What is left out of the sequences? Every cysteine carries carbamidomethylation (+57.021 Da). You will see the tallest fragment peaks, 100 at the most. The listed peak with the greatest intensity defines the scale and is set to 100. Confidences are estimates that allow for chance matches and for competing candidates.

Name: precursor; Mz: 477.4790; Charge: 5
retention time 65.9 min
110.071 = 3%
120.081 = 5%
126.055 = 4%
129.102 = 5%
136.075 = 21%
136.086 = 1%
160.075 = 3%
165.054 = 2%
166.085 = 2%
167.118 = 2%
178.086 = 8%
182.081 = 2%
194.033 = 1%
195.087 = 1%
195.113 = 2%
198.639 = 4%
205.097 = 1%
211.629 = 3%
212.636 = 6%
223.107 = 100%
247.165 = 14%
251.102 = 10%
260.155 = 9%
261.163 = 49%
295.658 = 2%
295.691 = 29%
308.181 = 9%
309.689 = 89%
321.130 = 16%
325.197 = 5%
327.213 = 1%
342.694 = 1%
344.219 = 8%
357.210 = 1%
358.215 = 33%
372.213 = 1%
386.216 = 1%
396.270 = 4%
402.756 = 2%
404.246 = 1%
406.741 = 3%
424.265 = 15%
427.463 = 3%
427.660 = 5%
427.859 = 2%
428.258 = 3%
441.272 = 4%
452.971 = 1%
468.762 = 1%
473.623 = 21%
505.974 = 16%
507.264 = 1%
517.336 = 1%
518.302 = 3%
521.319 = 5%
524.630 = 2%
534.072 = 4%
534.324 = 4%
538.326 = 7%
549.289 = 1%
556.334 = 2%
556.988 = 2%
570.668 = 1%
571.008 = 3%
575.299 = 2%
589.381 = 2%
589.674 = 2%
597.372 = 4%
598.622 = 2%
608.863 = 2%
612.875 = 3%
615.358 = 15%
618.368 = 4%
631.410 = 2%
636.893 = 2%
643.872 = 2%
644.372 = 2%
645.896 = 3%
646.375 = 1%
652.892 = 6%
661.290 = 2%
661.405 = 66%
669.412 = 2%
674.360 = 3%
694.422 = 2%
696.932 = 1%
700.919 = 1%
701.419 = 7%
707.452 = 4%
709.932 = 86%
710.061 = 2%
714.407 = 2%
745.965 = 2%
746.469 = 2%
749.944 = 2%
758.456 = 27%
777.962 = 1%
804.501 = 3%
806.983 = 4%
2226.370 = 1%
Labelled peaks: y4 = 518.302; y5 = 615.358; y5²⁺ = 308.181; y10²⁺ = 556.334; y11²⁺ = 612.875; y12²⁺ = 661.405; y12³⁺ = 441.272; y13²⁺ = 709.932; y13³⁺ = 473.623; y14²⁺ = 758.456; y14³⁺ = 505.974; y15²⁺ = 806.983; y15³⁺ = 538.326; y20⁵⁺ = 427.463; b2 = 251.102; b6 = 674.360; y12-NH3²⁺ = 652.892; y13-H2O²⁺ = 700.919; y13-NH3²⁺ = 701.419; y14-NH3²⁺ = 749.944; a2 = 223.107; PP-CO internal = 167.118; PP internal = 195.113; PAR internal = 325.197; ARV internal = 327.213; PARV internal = 424.265; PARVP internal = 521.319; PARVPP internal = 618.368; imm(Y) = 136.075; y20⁵⁺ isotope = 427.660; y20⁵⁺ 2nd isotope = 427.859
What it could be: {"SYPARVPPPPPIARAVVPSKRQ": 0.99}
Matched intensity: 54%; Bond coverage: 10 of 21; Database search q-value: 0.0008; Source protein: Heterogeneous nuclear ribonucleoproteins C1/C2 (HNRNPC, P07910); Residues: 138-159; Taxon: Homo sapiens; Neutral mass: 2382.359 Da; Specificity: one end was not made by the enzyme; Residues whose order the peaks leave open: S1-Y2, P3-V6, A13-V17, S19-Q22

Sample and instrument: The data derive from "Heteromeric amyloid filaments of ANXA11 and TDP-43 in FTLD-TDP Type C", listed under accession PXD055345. The biological material was derived from Homo sapiens. The sample: material: prefrontal cortex, sarkosyl-insoluble filament extract; clinical group: FTLD-TDP type C; extract: sarkosyl-insoluble, chymotrypsin digest; fraction: 5. The digest was prepared with chymotrypsin. MS/MS on Q Exactive Plus, fragmentation by HCD.